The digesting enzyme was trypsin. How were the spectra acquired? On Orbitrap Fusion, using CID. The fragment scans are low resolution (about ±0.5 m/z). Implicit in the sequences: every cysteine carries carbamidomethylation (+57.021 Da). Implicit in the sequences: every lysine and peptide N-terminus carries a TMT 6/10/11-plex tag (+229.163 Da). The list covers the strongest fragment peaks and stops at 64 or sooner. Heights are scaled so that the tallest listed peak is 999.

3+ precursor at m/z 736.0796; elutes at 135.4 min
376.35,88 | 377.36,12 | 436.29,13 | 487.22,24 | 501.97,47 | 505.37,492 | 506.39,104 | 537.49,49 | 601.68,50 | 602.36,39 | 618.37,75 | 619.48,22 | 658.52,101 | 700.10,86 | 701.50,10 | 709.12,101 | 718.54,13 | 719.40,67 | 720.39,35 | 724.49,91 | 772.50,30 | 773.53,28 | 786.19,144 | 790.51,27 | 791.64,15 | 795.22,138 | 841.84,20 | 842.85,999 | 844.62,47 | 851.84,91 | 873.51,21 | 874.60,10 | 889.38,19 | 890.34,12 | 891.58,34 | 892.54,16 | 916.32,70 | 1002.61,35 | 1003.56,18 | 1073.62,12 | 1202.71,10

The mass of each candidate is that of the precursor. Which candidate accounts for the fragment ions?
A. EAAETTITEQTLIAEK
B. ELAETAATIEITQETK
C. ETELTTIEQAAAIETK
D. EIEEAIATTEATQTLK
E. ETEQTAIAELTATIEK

Best fit: E

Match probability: 99%
Peaks accounted for: 376.35 is y1; 377.36 is y1 iso1; 505.37 is y2; 506.39 is y2 iso1; 537.49 is b8 2+; 618.37 is y3; 619.48 is y3 iso1; 658.52 is b10 2+; 700.10 is b11-H2O 2+; 709.12 is b11 2+; 719.40 is y4; 720.39 is y4 iso1; 772.50 is y5-H2O; 786.19 is b13-H2O 2+; 790.51 is y5; 791.64 is y5 iso1; 795.22 is b13 2+; 842.85 is b14-H2O 2+; 851.84 is b14 2+; 891.58 is y6; 892.54 is y6 iso1; 1002.61 is b7; 1003.56 is b7 iso1; 1073.62 is b8; 1202.71 is b9